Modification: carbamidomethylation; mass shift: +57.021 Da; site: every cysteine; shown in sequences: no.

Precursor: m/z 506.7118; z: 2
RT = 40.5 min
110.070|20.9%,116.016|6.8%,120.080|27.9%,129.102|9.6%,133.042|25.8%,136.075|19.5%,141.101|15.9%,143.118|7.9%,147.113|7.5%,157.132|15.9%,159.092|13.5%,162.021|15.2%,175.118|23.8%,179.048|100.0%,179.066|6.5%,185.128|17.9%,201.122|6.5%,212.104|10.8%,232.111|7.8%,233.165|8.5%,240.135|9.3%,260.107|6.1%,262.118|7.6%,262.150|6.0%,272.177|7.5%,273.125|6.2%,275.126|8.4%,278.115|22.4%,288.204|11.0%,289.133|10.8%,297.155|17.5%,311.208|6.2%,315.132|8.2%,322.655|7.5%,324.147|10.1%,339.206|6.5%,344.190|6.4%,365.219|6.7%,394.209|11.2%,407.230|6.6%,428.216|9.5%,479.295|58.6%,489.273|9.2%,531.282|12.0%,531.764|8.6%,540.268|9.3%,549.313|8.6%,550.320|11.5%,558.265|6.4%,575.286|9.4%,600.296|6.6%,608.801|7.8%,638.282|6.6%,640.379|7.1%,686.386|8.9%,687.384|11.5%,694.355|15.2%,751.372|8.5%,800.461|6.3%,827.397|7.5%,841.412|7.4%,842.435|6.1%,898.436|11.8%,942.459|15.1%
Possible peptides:
1. LAENFCVC 0.99
Elemental formula: C42H65N11O14S2
Theoretical neutral mass: 1011.4154 Da
Error: -6.3 ppm
Share of listed intensity explained: 29%
Measured neutral mass: 1011.409 Da
Annotation: 120.080 is immonium F | 133.042 is immonium C(cam) | 157.132 is a2 | 179.048 is y1 | 185.128 is b2 | 260.107 is y2-H2O | 278.115 is y2 | 428.216 is b4 | 575.286 is b5

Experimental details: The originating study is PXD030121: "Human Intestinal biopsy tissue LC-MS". Source organism: Homo sapiens. Biopsy ground in liquid nitrogen, TCA/acetone precipitation, urea solubilisation, reduction/alkylation, trypsin digestion; EASY-nLC 1200 nanoflow LC, Orbitrap Exploris 480, label-free. Sample conditions: material: colon biopsy tissue; clinical group: severe ulcerative colitis; treatment: none (no infliximab history). The enzyme used for digestion was trypsin. Mass spectrometer: Orbitrap Exploris 480. Fragmentation method: HCD.